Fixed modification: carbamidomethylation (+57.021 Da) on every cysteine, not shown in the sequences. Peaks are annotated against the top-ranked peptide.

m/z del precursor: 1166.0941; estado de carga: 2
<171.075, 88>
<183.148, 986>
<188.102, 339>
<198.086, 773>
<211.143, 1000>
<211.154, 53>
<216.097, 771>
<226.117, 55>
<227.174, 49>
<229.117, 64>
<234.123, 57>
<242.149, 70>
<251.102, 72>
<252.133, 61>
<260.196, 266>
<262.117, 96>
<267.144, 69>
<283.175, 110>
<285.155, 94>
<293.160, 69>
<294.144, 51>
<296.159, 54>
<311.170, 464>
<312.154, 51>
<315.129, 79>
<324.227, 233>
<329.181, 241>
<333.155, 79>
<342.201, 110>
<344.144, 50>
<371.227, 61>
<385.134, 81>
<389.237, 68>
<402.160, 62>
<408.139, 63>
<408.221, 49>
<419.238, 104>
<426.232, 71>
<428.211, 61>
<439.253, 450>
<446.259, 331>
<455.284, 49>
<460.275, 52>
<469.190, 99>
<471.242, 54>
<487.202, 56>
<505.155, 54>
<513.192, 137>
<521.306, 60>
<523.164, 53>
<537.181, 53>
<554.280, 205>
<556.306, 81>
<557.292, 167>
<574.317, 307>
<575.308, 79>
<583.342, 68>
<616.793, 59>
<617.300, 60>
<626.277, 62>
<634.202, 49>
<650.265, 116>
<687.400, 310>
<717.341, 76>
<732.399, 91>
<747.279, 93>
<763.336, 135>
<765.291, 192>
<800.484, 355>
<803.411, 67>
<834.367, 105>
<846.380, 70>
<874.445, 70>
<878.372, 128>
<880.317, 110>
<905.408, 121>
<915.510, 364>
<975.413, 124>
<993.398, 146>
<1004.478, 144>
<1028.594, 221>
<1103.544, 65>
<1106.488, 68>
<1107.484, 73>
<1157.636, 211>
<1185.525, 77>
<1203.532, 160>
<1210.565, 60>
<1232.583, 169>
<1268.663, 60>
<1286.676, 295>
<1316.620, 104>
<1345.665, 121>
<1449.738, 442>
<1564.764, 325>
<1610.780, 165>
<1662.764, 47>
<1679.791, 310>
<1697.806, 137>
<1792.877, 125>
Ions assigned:
260.20  y2
389.24  y3
446.26  y4
574.32  y5
687.40  y6
800.48  y7
915.51  y8
1028.59  y9
1157.64  y10
1286.68  y11
1449.74  y12
1564.76  y13
1679.79  y14
1792.88  y15
216.10  b2
329.18  b3
426.23  b4
371.23  y3-H2O
556.31  y5-H2O
557.29  y5-NH3
1268.66  y11-H2O
1662.76  y14-NH3
198.09  b2-H2O
311.17  b3-H2O
312.15  b3-NH3
408.22  b4-H2O
521.31  b5-H2O
188.10  a2
183.15  internal-IP-CO
211.14  internal-IP
227.17  internal-II
229.12  internal-ID
242.15  internal-LQ
315.13  internal-QGE
324.23  internal-IPI
342.20  internal-IID
344.14  internal-IDN[Deamidated]
408.14  internal-N[Deamidated]YE
428.21  internal-LQGE
439.25  internal-PIID
455.28  internal-LDLL
471.24  internal-ELDL
487.20  internal-EELD
523.16  internal-DN[Deamidated]YE
537.18  internal-N[Deamidated]YEE
554.28  internal-PIIDN[Deamidated]
717.34  internal-PIIDN[Deamidated]Y
Call: NTIPIIDN[Deamidated]YEELDLLQGEIK (99%)
Molecular formula: C104H167N23O37
Matched intensity: 69%
Bond coverage: 17 of 19
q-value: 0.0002
Protein match: Orn/DAP/Arg decarboxylase 2 (Fjoh_2811, A5FG36)
Location: 152-171
Measured neutral mass: 2330.174 Da

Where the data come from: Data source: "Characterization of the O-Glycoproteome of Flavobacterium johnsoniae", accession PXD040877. The sample was sourced from Flavobacterium johnsoniae UW101. The proteins were cleaved with trypsin. Spectra from Orbitrap Fusion Lumos.